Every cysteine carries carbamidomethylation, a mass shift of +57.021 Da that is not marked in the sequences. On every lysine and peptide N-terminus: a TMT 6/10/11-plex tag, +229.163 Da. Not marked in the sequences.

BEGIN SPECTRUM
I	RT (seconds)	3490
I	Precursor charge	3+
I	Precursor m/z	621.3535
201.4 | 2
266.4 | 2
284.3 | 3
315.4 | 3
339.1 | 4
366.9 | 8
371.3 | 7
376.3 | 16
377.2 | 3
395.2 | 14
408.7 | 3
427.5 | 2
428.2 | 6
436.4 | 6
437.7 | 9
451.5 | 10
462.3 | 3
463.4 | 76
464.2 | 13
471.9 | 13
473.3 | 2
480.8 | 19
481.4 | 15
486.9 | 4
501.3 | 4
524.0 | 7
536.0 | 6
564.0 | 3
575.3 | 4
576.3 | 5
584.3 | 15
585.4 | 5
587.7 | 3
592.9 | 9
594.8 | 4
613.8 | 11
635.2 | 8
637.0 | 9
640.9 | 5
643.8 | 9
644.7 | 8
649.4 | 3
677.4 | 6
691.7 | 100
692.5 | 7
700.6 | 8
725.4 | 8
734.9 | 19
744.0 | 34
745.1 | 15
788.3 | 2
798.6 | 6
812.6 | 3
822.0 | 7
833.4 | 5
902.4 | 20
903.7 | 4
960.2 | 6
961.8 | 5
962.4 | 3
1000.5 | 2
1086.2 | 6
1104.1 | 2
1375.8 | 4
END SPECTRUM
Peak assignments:
376.3  y1 +K
463.4  y2 +S
677.4  y4 +TL
480.8  y7++ +PSV
395.2  b5++
902.4  b6 +I
451.5  b6++
643.8  b10++
700.6  b11++ +L
744.0  b12++ +S
471.9  y7-H2O++
584.3  b9-H2O++
691.7  b11-H2O++
734.9  b12-H2O++
462.3  a2
377.2  y1 isotope
464.2  y2 isotope
What it could be:
1. MENANIPSVTLSK - confident
Error: +0.1 ppm | Protein: Type II inositol 1,4,5-trisphosphate 5-phosphatase (Inpp5b, Q8K337) | Location: 662-674 | Measured neutral mass: 1861.039 Da

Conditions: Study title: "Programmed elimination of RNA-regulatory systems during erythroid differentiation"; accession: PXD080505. Species listed for the study: Homo sapiens and Mus musculus. Sample conditions: material: sorted blood reticulocytes; method: TMT multiplexed, SPS-MS3 with FAIMS; fraction: BPRP fraction 10. Digestion: trypsin. Fragmentation type: CID. Fragment masses are of low resolution, good to about 0.5 m/z.